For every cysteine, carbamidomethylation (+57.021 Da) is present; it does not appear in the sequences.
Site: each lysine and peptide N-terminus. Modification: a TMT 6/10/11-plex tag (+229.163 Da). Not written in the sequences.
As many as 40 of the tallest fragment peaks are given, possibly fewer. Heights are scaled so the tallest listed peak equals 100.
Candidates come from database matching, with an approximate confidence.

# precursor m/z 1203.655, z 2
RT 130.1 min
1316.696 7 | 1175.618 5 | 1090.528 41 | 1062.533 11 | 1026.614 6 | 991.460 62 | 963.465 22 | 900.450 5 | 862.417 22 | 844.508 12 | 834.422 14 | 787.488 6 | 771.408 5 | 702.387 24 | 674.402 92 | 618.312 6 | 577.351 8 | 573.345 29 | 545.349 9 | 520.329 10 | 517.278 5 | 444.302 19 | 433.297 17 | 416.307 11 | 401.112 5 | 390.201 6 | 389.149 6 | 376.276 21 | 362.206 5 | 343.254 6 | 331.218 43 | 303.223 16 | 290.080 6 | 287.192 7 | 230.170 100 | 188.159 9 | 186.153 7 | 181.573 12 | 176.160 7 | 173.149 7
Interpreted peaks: intact tag at 230.170 | y5 at 674.402 | b6 at 991.460 | b1 at 331.218 | b7 at 1090.528 | b3 at 573.345 | b4 at 702.387 | a6 at 963.465 | b5 at 862.417 | y1 at 376.276 | b2 at 444.302 | y2 at 433.297 | a1 at 303.223 | a5 at 834.422 | y7 at 844.508 | a2 at 416.307 | a7 at 1062.533 | y3 at 520.329 | a3 at 545.349 | y4 at 577.351 | b9 at 1316.696 | internal EC at 290.080 | y6 at 787.488 | internal CEV at 389.149 | y9-CH4SO at 1026.614
Top hit: TIEECEVILM(ox)VGLPGSGK (confidence 99%)
Explained intensity: 86%
Cleavages seen: 15 of 17
Protein: Heterogeneous nuclear ribonucleoprotein U-like protein 2 (Hnrnpul2, Q00PI9)
Order not shown by the fragments: M10-V11

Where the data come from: Organism(s): Mus musculus. Conditions of this sample: strain: C57BL/6J background; material: hippocampus; time: postnatal day 20; extract: total proteome (phospho-enrichment flow-through), high-pH reversed-phase fraction; tmt mix: 5 control and 5 Ndr1/2 double knockout hippocampi; fraction: high-pH fraction 4. The proteins underwent trypsin digestion. Fragmentation: HCD; instrument: Orbitrap Eclipse.